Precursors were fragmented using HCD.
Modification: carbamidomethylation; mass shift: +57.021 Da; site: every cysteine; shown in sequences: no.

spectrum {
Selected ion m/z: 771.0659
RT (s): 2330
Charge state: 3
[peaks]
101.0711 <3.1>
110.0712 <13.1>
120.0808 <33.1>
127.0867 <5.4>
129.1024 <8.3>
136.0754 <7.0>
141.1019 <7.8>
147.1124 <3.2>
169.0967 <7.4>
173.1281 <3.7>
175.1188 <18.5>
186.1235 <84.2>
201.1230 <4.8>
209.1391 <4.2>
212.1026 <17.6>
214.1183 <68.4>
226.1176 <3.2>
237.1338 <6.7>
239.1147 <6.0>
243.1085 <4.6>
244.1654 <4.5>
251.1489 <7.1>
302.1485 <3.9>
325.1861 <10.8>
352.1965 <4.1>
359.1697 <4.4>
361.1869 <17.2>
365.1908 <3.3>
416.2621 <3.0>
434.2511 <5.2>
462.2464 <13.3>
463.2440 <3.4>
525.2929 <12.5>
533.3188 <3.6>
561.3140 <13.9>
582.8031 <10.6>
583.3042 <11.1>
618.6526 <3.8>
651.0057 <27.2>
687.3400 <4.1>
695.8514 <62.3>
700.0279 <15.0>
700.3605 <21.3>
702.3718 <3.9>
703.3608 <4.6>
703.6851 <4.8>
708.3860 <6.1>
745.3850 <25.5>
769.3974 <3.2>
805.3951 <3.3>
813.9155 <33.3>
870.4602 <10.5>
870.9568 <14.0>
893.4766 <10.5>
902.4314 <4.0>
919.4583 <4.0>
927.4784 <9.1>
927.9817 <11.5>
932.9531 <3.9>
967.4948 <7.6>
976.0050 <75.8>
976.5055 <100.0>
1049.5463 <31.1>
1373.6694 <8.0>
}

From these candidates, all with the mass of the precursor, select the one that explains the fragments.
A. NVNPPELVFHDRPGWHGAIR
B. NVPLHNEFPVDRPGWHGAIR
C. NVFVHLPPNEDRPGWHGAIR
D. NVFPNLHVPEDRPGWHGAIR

D, sequence NVFPNLHVPEDRPGWHGAIR.

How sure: very high
Assignments:
  110.0712 H immonium
  120.0808 F immonium
  175.1188 y1
  186.1235 a2
  209.1391 int HV-28
  212.1026 int PN
  214.1183 b2
  237.1338 int HV
  251.1489 int LH
  325.1861 int PNL
  359.1697 int FPN
  361.1869 b3
  365.1908 int NLH
  416.2621 y4
  462.2464 int PNLH
  525.2929 y9^2
  561.3140 int PNLHV
  582.8031 y10^2
  583.3042 y10^2+i
  651.0057 y17^3
  687.3400 y12-17^2
  695.8514 y12^2
  700.0279 y18^3
  700.3605 y18^3+i
  745.3850 y13^2
  805.3951 b7-17
  813.9155 y14^2
  870.4602 y15^2
  870.9568 y15^2+i
  893.4766 y8
  927.4784 y16^2
  927.9817 y16^2+i
  967.4948 y17-17^2
  976.0050 y17^2
  976.5055 y17^2+i
  1049.5463 y18^2
  1373.6694 y12-17